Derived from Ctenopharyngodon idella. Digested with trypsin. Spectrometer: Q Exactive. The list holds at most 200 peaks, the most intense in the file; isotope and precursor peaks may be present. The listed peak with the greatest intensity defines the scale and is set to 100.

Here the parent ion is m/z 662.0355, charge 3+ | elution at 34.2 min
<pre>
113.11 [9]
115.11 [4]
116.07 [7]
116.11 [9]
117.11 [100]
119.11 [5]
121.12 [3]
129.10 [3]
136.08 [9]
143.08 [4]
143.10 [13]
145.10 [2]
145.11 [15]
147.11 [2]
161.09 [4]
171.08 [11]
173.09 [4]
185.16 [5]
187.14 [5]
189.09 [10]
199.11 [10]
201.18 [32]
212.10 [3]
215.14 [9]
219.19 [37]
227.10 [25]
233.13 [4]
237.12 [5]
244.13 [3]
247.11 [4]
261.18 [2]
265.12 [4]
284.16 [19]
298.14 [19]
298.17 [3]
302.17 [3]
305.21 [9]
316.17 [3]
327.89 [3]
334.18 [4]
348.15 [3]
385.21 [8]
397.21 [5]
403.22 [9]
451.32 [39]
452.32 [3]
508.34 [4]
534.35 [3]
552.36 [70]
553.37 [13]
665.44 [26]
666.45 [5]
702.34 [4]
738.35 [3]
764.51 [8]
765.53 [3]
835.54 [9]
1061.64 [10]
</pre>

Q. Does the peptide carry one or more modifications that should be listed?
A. Yes, an iTRAQ 8-plex tag on K16.

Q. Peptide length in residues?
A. The peptide has 16 residues.

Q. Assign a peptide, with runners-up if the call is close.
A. STLTYTAANPEAVITK(+304.21)
Conf.: 99%
Close rivals: none

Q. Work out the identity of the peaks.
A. 117.11 tag reporter; 552.36 y2; 451.32 y1; 665.44 y3; 227.10 internal-PE; 298.14 internal-PEA; 284.16 b3-H2O; 553.37 y2+i; 171.08 b2-H2O; 189.09 b2; 199.11 internal-PE-CO; 1061.64 y7; 835.54 y5; 136.08 imm(Y); 113.11 tag reporter; 116.11 tag reporter; 215.14 internal-TL; 305.21 intact tag; 403.22 b4; 385.21 b4-H2O; 764.51 y4; 119.11 tag reporter; 187.14 internal-TL-CO; 666.45 y3+i; 237.12 internal-TY-CO; 397.21 internal-PEAV; 173.09 internal-TA; 161.09 a2; 247.11 internal-TY-H2O; 143.08 internal-AA; 265.12 internal-TY; 115.11 tag reporter; 452.32 y1+i; 212.10 internal-NP; 302.17 b3; 244.13 internal-TAA; 121.12 tag reporter; 534.35 y2-H2O; 145.10 internal-TA-CO

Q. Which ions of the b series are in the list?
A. b2, b3 and b4.